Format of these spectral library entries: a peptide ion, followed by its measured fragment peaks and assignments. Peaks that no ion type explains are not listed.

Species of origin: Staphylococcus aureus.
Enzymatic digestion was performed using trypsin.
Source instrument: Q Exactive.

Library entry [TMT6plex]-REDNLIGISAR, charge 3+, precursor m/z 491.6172
mz:112.087, intensity:7, ion:imm. R-NH3;
mz:143.118, intensity:5, ion:internal-IG-CO;
mz:158.092, intensity:14, ion:y1-NH3;
mz:171.113, intensity:3, ion:internal-IG;
mz:175.119, intensity:32, ion:y1;
mz:229.129, intensity:6, ion:y2-NH3;
mz:230.170, intensity:2, ion:cleaved tag;
mz:246.156, intensity:3, ion:y2;
mz:333.188, intensity:11, ion:y3;
mz:386.271, intensity:6, ion:b1;
mz:398.239, intensity:2, ion:internal-NLIG;
mz:446.272, intensity:6, ion:y4;
mz:487.318, intensity:10, ion:a2;
mz:498.287, intensity:4, ion:b2-NH3;
mz:503.293, intensity:79, ion:y5;
mz:515.313, intensity:6, ion:b2;
mz:616.377, intensity:31, ion:y6;
mz:630.340, intensity:100, ion:b3;
mz:716.388, intensity:5, ion:a4;
mz:727.356, intensity:34, ion:b4-NH3;
mz:729.460, intensity:7, ion:y7;
mz:744.383, intensity:47, ion:b4;
mz:826.477, intensity:3, ion:y8-NH3;
mz:829.472, intensity:50, ion:a5;
mz:840.440, intensity:11, ion:b5-NH3;
mz:843.504, intensity:27, ion:y8;
mz:857.467, intensity:25, ion:b5;
mz:942.557, intensity:10, ion:a6;
mz:958.531, intensity:2, ion:y9;
mz:970.552, intensity:11, ion:b6;
mz:999.579, intensity:2, ion:a7;
mz:1027.572, intensity:36, ion:b7;
mz:1087.574, intensity:2, ion:y10;
mz:1112.661, intensity:5, ion:a8;
mz:1140.656, intensity:8, ion:b8;
mz:1209.678, intensity:9, ion:b9-H2O;
mz:1227.697, intensity:6, ion:b9
Probability correct: 99%

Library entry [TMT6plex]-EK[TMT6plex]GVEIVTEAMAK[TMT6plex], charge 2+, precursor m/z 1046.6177
mz:230.170, intensity:100, ion:cleaved tag;
mz:331.218, intensity:7, ion:a1;
mz:359.213, intensity:12, ion:b1;
mz:376.276, intensity:68, ion:y1;
mz:447.313, intensity:40, ion:y2;
mz:578.353, intensity:20, ion:y3;
mz:649.390, intensity:33, ion:y4;
mz:688.474, intensity:6, ion:a2;
mz:716.471, intensity:21, ion:b2;
mz:757.944, intensity:8, ion:b10 2+;
mz:773.493, intensity:12, ion:b3;
mz:778.433, intensity:11, ion:y5;
mz:844.564, intensity:13, ion:a4;
mz:867.516, intensity:10, ion:y12 2+;
mz:872.564, intensity:16, ion:b4;
mz:879.480, intensity:23, ion:y6;
mz:973.607, intensity:6, ion:a5;
mz:978.550, intensity:16, ion:y7;
mz:1001.603, intensity:34, ion:b5;
mz:1037.613, intensity:4, ion:parent-H2O 2+;
mz:1091.634, intensity:10, ion:y8;
mz:1114.688, intensity:27, ion:b6;
mz:1213.757, intensity:24, ion:b7;
mz:1220.675, intensity:10, ion:y9;
mz:1314.803, intensity:5, ion:b8;
mz:1376.764, intensity:9, ion:y11;
mz:1415.847, intensity:4, ion:a9;
mz:1425.836, intensity:7, ion:b9-H2O;
mz:1443.847, intensity:23, ion:b9;
mz:1514.881, intensity:10, ion:b10;
mz:1645.930, intensity:12, ion:b11;
mz:1716.964, intensity:6, ion:b12
Probability correct: 99%